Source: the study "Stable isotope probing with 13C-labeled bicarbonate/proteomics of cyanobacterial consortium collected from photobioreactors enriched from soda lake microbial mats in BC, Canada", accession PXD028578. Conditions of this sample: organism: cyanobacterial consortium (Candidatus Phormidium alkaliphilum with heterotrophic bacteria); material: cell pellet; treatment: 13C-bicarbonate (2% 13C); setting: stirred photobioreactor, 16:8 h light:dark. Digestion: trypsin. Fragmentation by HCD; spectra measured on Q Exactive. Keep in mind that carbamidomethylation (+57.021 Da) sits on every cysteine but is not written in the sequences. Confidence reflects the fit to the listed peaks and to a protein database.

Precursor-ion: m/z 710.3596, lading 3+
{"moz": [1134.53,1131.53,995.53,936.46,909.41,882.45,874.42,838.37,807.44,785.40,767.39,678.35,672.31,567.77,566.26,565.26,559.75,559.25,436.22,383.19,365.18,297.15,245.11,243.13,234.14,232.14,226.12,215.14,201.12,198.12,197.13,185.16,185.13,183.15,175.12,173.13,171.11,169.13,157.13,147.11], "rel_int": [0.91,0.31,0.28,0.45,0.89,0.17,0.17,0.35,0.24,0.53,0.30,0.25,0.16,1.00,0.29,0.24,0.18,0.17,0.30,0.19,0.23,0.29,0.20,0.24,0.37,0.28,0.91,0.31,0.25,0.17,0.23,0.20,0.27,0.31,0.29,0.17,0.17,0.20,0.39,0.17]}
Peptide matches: {"LGIGDVTEPLPQACLEAMSK": "99%"}
Modifications: only the fixed ones
Elemental formula: C91H153N23O31S2
Mass error: +1.2 ppm
Share of listed intensity explained: 65%
Measured neutral mass: 2128.057 Da
Stretches of unproven order: L1-G2, I3-E8, P11-Q12
Labelled peaks:
147.11	y1
234.14	y2
365.18	y3
436.22	y4
565.26	y5
678.35	y6
838.37	y7
909.41	y8
1134.53	y10
567.77	y10++
171.11	b2
785.40	b8
882.45	b9
995.53	b10
767.39	b8-H2O
173.13	int(VT-CO)
198.12	int(PQ-CO)
201.12	int(VT)
215.14	int(LE-CO)
226.12	int(PQ)
243.13	int(LE)
297.15	int(PQA)